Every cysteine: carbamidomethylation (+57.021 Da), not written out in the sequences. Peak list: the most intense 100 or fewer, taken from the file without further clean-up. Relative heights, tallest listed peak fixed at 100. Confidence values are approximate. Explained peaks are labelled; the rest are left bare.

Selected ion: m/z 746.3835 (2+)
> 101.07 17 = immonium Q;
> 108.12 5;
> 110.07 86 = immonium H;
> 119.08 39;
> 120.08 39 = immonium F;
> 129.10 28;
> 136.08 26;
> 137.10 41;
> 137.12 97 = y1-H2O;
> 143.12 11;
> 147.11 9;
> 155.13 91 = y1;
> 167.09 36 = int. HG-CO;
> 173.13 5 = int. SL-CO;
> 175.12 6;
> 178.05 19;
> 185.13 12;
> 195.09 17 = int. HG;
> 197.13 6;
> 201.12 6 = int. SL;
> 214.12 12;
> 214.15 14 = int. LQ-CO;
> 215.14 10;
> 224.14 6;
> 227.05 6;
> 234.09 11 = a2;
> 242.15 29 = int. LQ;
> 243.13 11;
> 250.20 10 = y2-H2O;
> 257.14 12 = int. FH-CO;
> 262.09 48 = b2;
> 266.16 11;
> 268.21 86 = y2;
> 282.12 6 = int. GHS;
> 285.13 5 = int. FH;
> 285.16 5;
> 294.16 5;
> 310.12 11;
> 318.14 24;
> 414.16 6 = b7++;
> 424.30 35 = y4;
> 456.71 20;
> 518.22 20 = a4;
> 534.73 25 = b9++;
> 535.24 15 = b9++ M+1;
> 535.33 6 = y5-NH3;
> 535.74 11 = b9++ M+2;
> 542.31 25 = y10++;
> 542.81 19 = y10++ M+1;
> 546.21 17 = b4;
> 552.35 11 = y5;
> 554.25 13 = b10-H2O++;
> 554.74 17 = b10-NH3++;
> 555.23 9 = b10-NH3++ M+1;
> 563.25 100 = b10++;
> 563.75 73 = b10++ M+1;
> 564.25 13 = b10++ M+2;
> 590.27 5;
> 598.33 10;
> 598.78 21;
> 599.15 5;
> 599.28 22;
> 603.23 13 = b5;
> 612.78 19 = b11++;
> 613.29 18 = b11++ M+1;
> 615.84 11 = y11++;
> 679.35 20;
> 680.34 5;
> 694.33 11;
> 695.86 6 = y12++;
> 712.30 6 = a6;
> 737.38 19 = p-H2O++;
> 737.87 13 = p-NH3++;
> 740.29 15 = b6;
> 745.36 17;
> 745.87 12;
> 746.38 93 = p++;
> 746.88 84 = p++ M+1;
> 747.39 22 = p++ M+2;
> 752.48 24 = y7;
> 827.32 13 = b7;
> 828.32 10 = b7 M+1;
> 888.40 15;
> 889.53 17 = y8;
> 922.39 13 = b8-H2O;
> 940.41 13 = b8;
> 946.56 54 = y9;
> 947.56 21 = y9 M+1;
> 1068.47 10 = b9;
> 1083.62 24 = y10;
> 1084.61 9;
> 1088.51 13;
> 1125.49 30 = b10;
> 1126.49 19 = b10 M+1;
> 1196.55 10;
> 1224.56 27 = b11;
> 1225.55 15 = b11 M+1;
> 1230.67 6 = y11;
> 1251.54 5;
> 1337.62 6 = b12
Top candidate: TCFHGHSLQGVLK(+8.01), 99%
PTMs: a heavy SILAC label on K13
Calculated monoisotopic mass: 1490.7544 Da
Error: -1.3 ppm
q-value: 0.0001
Protein: TATA box-binding protein-associated factor RNA polymerase I subunit B (TAF1B, Q53T94)
Residues: 487-499
Residues the ladder does not order: none

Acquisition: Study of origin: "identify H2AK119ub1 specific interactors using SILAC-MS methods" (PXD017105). The sample was taken from Homo sapiens. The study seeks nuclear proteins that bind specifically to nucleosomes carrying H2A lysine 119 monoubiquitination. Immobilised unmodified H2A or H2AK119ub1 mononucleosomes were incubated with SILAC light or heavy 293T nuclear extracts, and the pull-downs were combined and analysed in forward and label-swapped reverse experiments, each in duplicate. Recorded for this sample: strain: HEK293T; material: nuclear extract pull-down; extract: mononucleosome pull-down, in-gel digest; bait: H2AK119ub1 mononucleosome and unmodified H2A mononucleosome mixed. Digestion was done with trypsin. Instrument and fragmentation method: Q Exactive, HCD.